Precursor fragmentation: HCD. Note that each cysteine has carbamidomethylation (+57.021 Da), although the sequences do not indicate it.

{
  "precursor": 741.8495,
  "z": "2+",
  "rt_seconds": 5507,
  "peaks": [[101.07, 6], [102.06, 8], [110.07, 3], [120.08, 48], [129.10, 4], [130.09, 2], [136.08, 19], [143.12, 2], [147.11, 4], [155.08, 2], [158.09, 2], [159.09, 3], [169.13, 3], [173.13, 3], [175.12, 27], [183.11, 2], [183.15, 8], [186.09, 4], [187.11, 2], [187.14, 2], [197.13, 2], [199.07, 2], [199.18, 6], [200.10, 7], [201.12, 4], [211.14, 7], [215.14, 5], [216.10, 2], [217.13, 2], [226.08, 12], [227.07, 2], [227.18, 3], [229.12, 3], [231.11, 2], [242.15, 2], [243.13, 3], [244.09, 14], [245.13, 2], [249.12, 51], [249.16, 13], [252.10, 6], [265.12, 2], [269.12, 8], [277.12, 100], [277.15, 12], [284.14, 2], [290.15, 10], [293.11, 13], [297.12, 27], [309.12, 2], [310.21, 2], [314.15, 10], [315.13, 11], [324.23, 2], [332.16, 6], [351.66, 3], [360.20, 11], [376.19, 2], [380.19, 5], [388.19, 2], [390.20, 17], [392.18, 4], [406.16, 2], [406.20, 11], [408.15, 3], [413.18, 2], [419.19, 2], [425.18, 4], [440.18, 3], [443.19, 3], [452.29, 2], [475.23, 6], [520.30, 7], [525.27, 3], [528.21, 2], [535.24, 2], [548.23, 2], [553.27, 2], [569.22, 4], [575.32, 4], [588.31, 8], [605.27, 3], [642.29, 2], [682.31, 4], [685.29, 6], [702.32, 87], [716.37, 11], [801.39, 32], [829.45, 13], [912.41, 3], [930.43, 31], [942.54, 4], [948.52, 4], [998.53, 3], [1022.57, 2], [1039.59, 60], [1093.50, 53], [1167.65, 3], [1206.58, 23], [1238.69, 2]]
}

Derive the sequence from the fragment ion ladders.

Since the precursor at m/z 741.8495 has charge 2+, its neutral mass is 1481.684 Da.

Series: y; read from: C-terminus; start: water plus a proton (19.018):
y1 175.12: +156.10 = R
y2 290.15: +115.03 = D
y3 419.19: +129.04 = E
y4 605.27: +186.08 = W
y5 702.32: +97.05 = P
y6 801.39: +99.07 = V
y7 930.43: +129.04 = E
y8 1093.50: +163.07 = Y
y9 1206.58: +113.08 = L/I
The last y ion falls 276.11 short of MH+, which corresponds to a mass that would fit E + F

In the b series, reading runs from the N-terminus and begins at a proton (1.007):
b2 277.12: +276.11 = a mass that would fit E + F
b3 390.20: +113.08 = L/I
b4 553.27: +163.07 = Y
b5 682.31: +129.04 = E

That gives <gap 276.11>LYEVPWEDR; these steps do not settle the rest. Mass does not tell L from I, so L stands for either.

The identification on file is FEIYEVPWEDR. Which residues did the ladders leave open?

276.11 = FE (calculated 276.111)
Whole peptide: calculated 1481.683 Da, measured 1481.684.

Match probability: 0.99
Fragment annotation:
175.12  y1
290.15  y2
419.19  y3
605.27  y4
702.32  y5
351.66  y5^2
801.39  y6
930.43  y7
1093.50  y8
1206.58  y9
277.12  b2
390.20  b3
553.27  b4
682.31  b5
158.09  y1-NH3
685.29  y5-NH3
249.12  a2
525.27  a4
169.13  internal VP-CO
197.13  internal VP
201.12  internal EV-CO
215.14  internal EI-CO
229.12  internal EV
243.13  internal EI
249.16  internal IY-CO
265.12  internal YE-CO
277.15  internal IY
284.14  internal PW
293.11  internal YE
388.19  internal EIY-H2O
392.18  internal YEV
406.20  internal EIY
413.18  internal PWE
528.21  internal PWED
535.24  internal EIYE
102.06  imm. E
120.08  imm. F
136.08  imm. Y
159.09  imm. W